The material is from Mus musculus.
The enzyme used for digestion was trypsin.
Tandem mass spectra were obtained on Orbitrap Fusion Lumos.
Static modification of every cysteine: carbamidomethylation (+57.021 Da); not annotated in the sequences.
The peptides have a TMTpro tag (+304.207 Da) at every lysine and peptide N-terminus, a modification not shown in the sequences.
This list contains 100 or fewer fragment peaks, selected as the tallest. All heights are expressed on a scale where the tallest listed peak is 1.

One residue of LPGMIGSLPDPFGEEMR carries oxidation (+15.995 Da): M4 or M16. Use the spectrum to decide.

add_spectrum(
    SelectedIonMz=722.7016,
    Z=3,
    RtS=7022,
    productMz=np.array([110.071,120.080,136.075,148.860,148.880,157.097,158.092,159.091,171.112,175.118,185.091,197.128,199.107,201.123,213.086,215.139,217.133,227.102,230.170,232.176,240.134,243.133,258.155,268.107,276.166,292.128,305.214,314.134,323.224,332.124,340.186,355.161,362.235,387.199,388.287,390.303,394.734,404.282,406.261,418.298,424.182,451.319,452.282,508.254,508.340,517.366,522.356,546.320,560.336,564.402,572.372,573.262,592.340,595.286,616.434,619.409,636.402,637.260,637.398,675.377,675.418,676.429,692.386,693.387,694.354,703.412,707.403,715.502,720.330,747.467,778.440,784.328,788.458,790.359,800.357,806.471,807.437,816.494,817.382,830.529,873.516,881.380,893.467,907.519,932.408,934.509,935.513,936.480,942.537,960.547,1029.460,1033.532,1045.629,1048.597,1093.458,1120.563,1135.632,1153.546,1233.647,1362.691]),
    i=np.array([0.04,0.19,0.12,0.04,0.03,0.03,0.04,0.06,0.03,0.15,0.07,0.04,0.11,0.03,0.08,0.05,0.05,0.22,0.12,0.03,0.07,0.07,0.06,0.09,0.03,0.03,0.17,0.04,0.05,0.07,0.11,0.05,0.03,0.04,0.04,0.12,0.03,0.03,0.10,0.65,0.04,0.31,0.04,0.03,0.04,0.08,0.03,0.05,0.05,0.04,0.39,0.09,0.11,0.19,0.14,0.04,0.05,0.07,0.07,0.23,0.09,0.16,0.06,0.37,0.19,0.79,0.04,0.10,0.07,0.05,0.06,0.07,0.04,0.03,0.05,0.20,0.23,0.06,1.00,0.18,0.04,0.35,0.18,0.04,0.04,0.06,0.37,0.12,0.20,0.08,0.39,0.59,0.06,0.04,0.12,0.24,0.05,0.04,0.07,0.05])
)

The modification is assigned to M16: LPGMIGSLPDPFGEEM[Oxidation]R. b4 at 703.412, y7 at 881.380 and y9 at 1093.458: consistent with M16, not with M4.

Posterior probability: 99%
Peak assignments: {"imm. F": 120.080, "y1-NH3": 158.092, "y1": 175.118, "y2-CH4SO": 258.155, "whole tag": 305.214, "y3-CH4SO": 387.199, "a1": 390.303, "b1": 418.298, "b3": 572.372, "y5-CH4SO": 573.262, "y5": 637.260, "a4": 675.418, "b4": 703.412, "y6-CH4SO": 720.330, "y6": 784.328, "b5": 816.494, "y7-CH4SO": 817.382, "b6": 873.516, "y7": 881.380, "y8-CH4SO": 932.408, "b7-H2O": 942.537, "b7": 960.547, "y9-CH4SO": 1029.460, "y9": 1093.458}
Probably co-isolated: TWTLELSPELVSMTTR [z=3] - y2 276.166, y4 508.254, b2 592.340, y5 595.286, b3 693.387, y6 694.354, b4 806.471, y7 807.437, b5 935.513, y8 936.480, y9 1033.532, b6 1048.597, y10 1120.563, b7 1135.632, y11 1233.647, y12 1362.691